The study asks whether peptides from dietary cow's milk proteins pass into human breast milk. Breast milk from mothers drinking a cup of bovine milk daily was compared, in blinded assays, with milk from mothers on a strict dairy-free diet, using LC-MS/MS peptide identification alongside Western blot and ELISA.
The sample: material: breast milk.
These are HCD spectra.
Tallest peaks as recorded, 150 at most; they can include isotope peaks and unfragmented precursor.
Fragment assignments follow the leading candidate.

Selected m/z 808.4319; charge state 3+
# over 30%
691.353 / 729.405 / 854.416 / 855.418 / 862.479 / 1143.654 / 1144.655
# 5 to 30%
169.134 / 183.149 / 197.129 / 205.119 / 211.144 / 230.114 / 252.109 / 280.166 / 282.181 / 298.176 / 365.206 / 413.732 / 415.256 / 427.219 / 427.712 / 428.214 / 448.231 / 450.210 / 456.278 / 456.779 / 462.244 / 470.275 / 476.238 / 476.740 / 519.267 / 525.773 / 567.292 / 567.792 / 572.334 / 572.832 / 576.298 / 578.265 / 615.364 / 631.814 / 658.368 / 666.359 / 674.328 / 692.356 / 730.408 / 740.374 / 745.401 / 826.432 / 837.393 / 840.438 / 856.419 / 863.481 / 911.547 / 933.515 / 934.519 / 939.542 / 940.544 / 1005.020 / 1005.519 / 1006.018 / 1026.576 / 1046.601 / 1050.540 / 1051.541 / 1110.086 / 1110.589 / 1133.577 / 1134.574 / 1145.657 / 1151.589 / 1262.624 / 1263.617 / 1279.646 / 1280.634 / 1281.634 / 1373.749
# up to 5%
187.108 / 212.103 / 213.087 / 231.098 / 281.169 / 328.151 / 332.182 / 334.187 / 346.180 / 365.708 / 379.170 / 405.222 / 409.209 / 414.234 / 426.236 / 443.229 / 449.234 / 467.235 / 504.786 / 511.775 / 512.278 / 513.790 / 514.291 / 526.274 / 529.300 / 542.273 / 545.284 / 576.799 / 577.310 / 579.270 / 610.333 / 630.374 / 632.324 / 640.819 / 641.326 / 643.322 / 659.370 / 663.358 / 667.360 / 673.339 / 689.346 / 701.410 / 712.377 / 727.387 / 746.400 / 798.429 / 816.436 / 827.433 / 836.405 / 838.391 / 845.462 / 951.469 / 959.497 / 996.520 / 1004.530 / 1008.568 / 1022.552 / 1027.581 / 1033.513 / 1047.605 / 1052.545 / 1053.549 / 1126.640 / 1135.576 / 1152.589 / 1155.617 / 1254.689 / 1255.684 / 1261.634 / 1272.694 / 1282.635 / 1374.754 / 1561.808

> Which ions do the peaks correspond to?
169.134: int PV-28; 183.149: int PL-28; 187.108: y2-18; 197.129: int PV; 205.119: y2; 211.144: int PL; 212.103: b2; 213.087: int TQ[Deamidated]-18; 231.098: int TQ[Deamidated]; 252.109: int HN; 280.166: int PVT-18; 281.169: int PVT-18 isotope; 282.181: int PLA; 298.176: int PVT; 328.151: int TQ[Deamidated]P; 334.187: int PVH; 346.180: b6^2; 405.222: int APVH; 415.256: y4; 427.219: int PVTQ[Deamidated]; 427.712: b7^2; 428.214: b7^2 isotope; 448.231: int PVHN; 449.234: int PVHN isotope; 450.210: b4; 462.244: int HNPI; 467.235: b8-18^2; 476.238: b8^2; 476.740: b8^2 isotope; 525.773: b9^2; 526.274: b9^2 isotope; 529.300: y5; 542.273: int HQIY; 545.284: int PVHNP; 567.292: b10-18^2; 567.792: b10-18^2 isotope; 572.334: y11^2; 572.832: y11^2 isotope; 576.298: b10^2; 576.799: b10^2 isotope; 577.310: int PTHQI; 578.265: b5; 579.270: b5 isotope; 615.364: int PLAPVH; 631.814: b11-18^2; 640.819: b11^2; 641.326: b11^2 isotope; 658.368: int PVHNPI; 659.370: int PVHNPI isotope; 663.358: a6; 666.359: y6; 667.360: y6 isotope; 673.339: b6-18; 674.328: b6-17; 689.346: b12^2; 691.353: b6; 692.356: b6 isotope; 740.374: int PTHQIY; 836.405: b7-18; 837.393: b7-17; 838.391: b7-17 isotope; 854.416: b7; 855.418: b7 isotope; 856.419: b7 2nd isotope; 862.479: y8; 863.481: y8 isotope; 933.515: y9; 934.519: y9 isotope; 951.469: b8; 1005.020: b18^2; 1005.519: b18^2 isotope; 1006.018: b18^2 2nd isotope; 1033.513: b9-17; 1046.601: y10; 1047.605: y10 isotope; 1050.540: b9; 1051.541: b9 isotope; 1052.545: b9 2nd isotope; 1053.549: b9 3rd isotope; 1110.086: b20^2; 1110.589: b20^2 isotope; 1133.577: b10-18; 1134.574: b10-18 isotope; 1135.576: b10-18 2nd isotope; 1143.654: y11; 1144.655: y11 isotope; 1145.657: y11 2nd isotope; 1151.589: b10; 1152.589: b10 isotope; 1254.689: y12-18; 1255.684: y12-18 isotope; 1262.624: b11-18; 1263.617: b11-18 isotope; 1272.694: y12; 1280.634: b11; 1281.634: b11 isotope; 1282.635: b11 2nd isotope; 1373.749: y13; 1374.754: y13 isotope; 1561.808: b14

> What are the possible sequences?
NPTHQIYPVTQ[Deamidated]PLAPVHNPISV (firm)